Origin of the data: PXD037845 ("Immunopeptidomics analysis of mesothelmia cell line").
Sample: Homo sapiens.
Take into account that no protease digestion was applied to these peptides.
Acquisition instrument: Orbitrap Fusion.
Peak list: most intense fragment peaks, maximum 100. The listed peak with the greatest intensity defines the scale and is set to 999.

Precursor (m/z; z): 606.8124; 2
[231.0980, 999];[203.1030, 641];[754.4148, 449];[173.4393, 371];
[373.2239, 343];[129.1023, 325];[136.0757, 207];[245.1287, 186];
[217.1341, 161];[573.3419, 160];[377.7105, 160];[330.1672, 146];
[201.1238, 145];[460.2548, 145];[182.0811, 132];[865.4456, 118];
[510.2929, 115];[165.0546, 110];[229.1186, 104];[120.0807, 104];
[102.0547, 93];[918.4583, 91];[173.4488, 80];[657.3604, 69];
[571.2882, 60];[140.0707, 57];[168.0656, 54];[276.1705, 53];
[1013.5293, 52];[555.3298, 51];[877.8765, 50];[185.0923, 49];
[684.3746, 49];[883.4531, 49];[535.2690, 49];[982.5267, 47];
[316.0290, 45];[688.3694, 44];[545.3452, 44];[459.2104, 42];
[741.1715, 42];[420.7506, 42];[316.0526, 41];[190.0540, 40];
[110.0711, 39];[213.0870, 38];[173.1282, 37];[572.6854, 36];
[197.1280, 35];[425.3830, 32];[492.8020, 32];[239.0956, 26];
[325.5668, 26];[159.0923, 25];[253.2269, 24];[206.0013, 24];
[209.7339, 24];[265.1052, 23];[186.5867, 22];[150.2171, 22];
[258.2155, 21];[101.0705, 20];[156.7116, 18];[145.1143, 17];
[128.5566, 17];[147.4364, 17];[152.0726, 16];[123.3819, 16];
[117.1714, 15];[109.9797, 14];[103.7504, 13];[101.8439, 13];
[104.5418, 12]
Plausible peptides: {"TEVEPFKSLY": "99%"}
PTMs: none | Chemical formula: C57H85N11O18 | Theoretical neutral mass: 1211.6074 Da | Precursor error: +2.3 ppm | Intensity explained: 69% | Protein match: Metal transporter CNNM1 (CNNM1, Q9NRU3) | Protein positions: 619-628 | Protein's organism: Homo sapiens | Measured neutral mass: 1211.610 Da | Order not shown by the fragments: T1-E2, K7-S8
Ions assigned: 102.05: imm(E) | 120.08: imm(F) | 136.08: imm(Y) | 173.13: internal SL-CO | 182.08: y1+ | 201.12: internal SL | 203.10: a2+ | 213.09: b2-H2O+ | 217.13: internal PF-CO | 229.12: internal EV | 231.10: b2+ | 245.13: internal PF | 276.17: internal FK | 330.17: b3+ | 373.22: internal PFK | 377.71: y6++ | 459.21: b4+ | 460.25: internal PFKS | 510.29: y4+ | 573.34: internal PFKSL | 657.36: y5+ | 754.41: y6+ | 865.45: y7-H2O+ | 883.45: y7+ | 918.46: b8+ | 982.53: y8+ | 1013.53: b9-H2O+